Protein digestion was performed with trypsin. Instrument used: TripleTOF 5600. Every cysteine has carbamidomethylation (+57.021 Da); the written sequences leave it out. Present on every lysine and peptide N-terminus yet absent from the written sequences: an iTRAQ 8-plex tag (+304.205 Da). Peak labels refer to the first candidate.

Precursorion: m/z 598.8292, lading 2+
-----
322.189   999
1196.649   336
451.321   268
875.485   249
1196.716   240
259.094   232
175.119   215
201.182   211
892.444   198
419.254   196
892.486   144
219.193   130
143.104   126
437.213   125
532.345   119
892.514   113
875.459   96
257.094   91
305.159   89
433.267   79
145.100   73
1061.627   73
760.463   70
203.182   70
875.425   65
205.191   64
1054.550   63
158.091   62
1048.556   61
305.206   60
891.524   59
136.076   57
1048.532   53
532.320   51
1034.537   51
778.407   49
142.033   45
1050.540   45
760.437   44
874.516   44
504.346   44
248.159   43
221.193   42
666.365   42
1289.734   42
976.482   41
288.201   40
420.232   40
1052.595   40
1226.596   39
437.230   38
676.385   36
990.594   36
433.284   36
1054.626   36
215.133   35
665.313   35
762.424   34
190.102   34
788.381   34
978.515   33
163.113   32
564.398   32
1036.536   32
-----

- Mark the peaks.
  y1+ +R (175.119), y2+ +F (322.189), y3+ +D (437.213), y5+ +LD (665.313), y6+ +I (778.407), b1+ +N (419.254), b2+ +I (532.345), b4+ +LD (760.463), b5+ +D (875.485), y1-NH3+ (158.091), y2-NH3+ (305.159), a2+ (504.346), prec+ (1196.649)

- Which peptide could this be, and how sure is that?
  1. NILDDFR [98%]